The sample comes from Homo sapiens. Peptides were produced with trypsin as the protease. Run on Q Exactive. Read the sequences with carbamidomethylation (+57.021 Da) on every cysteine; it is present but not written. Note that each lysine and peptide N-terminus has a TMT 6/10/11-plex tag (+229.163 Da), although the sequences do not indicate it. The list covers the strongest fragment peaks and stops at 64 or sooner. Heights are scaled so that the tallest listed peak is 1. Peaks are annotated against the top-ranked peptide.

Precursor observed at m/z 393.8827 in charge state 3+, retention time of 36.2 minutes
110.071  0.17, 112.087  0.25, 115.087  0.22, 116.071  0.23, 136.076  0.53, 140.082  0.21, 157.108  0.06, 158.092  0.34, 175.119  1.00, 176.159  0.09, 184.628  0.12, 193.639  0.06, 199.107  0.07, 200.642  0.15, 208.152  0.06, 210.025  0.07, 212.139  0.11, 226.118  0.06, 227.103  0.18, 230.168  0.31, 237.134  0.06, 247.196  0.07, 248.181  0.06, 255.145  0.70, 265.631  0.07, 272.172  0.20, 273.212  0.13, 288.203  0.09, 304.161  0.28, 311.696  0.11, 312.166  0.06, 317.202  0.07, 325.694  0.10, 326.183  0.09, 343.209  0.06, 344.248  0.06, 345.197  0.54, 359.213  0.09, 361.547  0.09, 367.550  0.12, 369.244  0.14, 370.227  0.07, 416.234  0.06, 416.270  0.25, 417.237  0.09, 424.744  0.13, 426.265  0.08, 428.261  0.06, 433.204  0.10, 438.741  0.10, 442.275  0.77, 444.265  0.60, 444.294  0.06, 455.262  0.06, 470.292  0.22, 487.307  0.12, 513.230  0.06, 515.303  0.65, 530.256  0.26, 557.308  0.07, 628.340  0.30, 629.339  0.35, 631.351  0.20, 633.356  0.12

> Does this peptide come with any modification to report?
No, nothing to report.

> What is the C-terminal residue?
R (arginine).

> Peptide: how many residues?
It has 7 residues.

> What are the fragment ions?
[(175.119, "y1 +R"), (304.161, "y2 +E"), (433.204, "y3 +E"), (530.256, "y4 +P"), (265.631, "y4^2"), (193.639, "b1^2 +R"), (325.694, "b3^2 +TY"), (438.741, "b5^2 +PE"), (157.108, "y1-H2O"), (158.092, "y1-NH3"), (513.230, "y4-NH3"), (470.292, "b2-NH3"), (633.356, "b3-NH3"), (112.087, "immonium R-NH3"), (136.076, "immonium Y"), (230.168, "tag ion")]

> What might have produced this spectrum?
RTYPEER
Confidence in the match: 99%

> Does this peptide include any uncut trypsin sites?
After R1; 1 in total.